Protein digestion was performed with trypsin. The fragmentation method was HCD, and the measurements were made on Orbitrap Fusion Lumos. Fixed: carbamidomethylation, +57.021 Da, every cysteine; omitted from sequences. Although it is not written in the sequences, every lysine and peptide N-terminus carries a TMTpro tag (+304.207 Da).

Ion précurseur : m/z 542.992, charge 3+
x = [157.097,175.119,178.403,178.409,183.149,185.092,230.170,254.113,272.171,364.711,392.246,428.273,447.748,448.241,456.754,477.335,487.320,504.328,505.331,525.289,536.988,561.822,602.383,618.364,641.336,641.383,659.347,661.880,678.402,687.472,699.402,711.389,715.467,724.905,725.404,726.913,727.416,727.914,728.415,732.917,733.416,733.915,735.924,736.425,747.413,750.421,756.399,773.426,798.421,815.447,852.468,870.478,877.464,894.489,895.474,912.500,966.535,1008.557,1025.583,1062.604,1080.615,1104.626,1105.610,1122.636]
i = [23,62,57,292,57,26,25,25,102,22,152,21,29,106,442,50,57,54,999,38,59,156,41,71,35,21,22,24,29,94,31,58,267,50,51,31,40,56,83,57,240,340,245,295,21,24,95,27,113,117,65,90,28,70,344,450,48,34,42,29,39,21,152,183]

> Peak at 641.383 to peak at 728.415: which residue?
Difference 87.032, in line with serine (S) (residue mass 87.032).

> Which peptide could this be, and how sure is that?
SLPLPSSVNRPR
Match confidence: 99%

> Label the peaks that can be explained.
* 175.119 = y_1 +R
* 272.171 = y_2 +P
* 428.273 = y_3 +R
* 641.383 = y_5 +VN
* 728.415 = y_6 +S
* 364.711 = y_6++
* 815.447 = y_7 +S
* 912.500 = y_8 +P
* 456.754 = y_8++
* 1025.583 = y_9 +L
* 1122.636 = y_10 +P
* 561.822 = y_10++
* 618.364 = y_11++ +L
* 392.246 = b_1 +S
* 505.331 = b_2 +L
* 602.383 = b_3 +P
* 715.467 = b_4 +L
* 678.402 = b_10++
* 525.289 = y_4-NH3
* 711.389 = y_6-NH3
* 798.421 = y_7-NH3
* 894.489 = y_8-H2O
* 895.474 = y_8-NH3
* 447.748 = y_8-H2O++
* 448.241 = y_8-NH3++
* 1008.557 = y_9-NH3
* 1104.626 = y_10-H2O
* 1105.610 = y_10-NH3
* 487.320 = b_2-H2O
* 477.335 = a_2
* 687.472 = a_4
* 536.988 = prec-H2O+++
* 157.097 = int(PS-CO)
* 185.092 = int(PS)
* 641.336 = int(PSSVNR)

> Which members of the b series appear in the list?
b1, b2, b3, b4 and b10.

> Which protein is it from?
Centromere protein M (CENPM, Q9NSP4), residues 51 to 62.

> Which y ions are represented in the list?
y1, y2, y3, y5, y6, y7, y8, y9, y10 and y11.

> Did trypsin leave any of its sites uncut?
Zero missed sites.